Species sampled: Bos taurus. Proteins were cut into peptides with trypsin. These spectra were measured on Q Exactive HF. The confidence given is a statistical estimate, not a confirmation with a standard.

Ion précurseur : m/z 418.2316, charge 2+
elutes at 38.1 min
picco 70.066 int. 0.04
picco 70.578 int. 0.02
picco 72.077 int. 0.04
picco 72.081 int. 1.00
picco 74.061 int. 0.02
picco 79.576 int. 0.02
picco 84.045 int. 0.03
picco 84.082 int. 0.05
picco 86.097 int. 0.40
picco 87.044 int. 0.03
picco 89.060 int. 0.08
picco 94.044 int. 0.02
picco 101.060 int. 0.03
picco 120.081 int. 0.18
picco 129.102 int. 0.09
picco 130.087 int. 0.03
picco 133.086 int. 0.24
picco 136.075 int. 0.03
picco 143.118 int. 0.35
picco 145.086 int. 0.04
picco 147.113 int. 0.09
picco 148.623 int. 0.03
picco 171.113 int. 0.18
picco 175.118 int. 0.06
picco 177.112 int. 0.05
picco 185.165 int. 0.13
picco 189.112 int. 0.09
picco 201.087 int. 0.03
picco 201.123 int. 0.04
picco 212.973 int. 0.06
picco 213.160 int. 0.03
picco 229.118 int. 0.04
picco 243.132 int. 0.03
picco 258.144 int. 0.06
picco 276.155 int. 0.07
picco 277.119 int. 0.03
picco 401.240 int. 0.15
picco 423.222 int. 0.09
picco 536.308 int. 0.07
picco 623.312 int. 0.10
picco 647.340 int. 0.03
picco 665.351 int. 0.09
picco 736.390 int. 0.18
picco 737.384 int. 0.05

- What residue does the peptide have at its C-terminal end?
  Residue: lysine (K).

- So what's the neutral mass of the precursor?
  Taking the proton mass 1.00728 off the m/z and then multiplying by 2 gives 834.449 Da.

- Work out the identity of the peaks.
  147.11,y1 +K
276.16,y2 +E
423.22,y3 +F
536.31,y4 +L
665.35,y5 +E
736.39,y6 +A
171.11,b2 +VA
129.10,y1-H2O
130.09,y1-NH3
258.14,y2-H2O
647.34,y5-H2O
143.12,a2
201.09,int. AE
243.13,int. EL
277.12,int. FE
72.08,immonium V
84.05,immonium E-H2O
84.08,immonium K-NH3
86.10,immonium L/I
120.08,immonium F

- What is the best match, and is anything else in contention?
  VAELFEK
Probability correct: 99%

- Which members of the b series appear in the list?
  b2.

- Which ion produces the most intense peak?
  You are looking at immonium V at m/z 72.081, which corresponds to the immonium ion of valine.

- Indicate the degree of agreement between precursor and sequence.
  -0.1 ppm, based on a calculated m/z of 418.2316.

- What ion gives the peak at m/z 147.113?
  m/z 147.113 = y1; the last residue (K), charge 1+.